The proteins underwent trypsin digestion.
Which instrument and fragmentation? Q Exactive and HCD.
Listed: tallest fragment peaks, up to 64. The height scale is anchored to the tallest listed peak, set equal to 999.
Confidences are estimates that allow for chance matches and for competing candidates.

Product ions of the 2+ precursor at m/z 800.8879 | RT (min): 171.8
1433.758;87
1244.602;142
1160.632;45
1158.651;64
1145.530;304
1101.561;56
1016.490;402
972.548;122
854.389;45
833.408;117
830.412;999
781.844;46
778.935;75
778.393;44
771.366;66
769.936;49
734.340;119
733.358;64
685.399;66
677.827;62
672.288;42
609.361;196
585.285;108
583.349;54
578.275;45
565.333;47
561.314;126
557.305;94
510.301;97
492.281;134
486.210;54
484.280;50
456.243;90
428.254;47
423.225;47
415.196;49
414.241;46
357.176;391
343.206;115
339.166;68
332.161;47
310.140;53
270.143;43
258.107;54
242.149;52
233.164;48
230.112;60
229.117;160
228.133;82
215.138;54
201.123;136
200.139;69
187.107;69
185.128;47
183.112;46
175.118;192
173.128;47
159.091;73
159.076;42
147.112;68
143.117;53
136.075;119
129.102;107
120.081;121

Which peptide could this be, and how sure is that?
1. VEQVEWPGDFAPAR	99%

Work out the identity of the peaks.
y1 at 175.118, y3 at 343.206, y4 at 414.241, y5 at 561.314, y7 at 733.358, y8 at 830.412, y9 at 1016.490, y10 at 1145.530, y11 at 1244.602, b2 at 229.117, b3 at 357.176, b4 at 456.243, b5 at 585.285, b6 at 771.366, y12-H2O++ at 677.827, b3-H2O at 339.166, a2 at 201.123, int. QV-CO at 200.139, int. QV at 228.133, int. EQ-CO at 230.112, int. EQ at 258.107, int. VEW at 415.196, immonium F at 120.081, immonium W at 159.091

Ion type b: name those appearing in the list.
b2, b3, b4, b5 and b6.